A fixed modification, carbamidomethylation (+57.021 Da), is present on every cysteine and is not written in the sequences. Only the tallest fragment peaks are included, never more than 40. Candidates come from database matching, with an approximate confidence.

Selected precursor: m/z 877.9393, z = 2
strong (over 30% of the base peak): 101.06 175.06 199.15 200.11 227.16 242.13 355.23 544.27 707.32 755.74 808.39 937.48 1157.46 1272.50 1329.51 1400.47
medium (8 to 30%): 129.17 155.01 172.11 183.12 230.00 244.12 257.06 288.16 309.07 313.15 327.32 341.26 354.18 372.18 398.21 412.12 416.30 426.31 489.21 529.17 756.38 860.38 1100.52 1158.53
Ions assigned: 175.06 [y1] | 288.16 [y2] | 416.30 [y3] | 544.27 [y4] | 707.32 [y5] | 808.39 [y6] | 937.48 [y7] | 1100.52 [y8] | 1157.46 [y9] | 1272.50 [y10] | 1329.51 [y11] | 1400.47 [y12] | 227.16 [b2] | 355.23 [b3] | 426.31 [b4] | 199.15 [a2] | 327.32 [a3] | 398.21 [a4 or y3-H2O] | 1158.53 [y9 13C]
Ranking:
#1 LLQAGN(+0.98)GYETYQQLR, 98%
Mods: deamidation on N6
Elemental formula: C77H119N21O26
Monoisotopic mass: 1753.8635 Da
Precursor error: +0.3 ppm
Matched intensity: 66%
Neutral mass: 1753.864 Da
Order not fixed by the main ion series: none

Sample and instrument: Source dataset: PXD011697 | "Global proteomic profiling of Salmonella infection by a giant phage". Species: Salmonella phage SPN3US. Recorded for this sample: material: cells; medium: M9CA medium with glucose. The digestion used trypsin. Instrument: Orbitrap Fusion Lumos. MS2 resolution: low (0.5 m/z tolerance).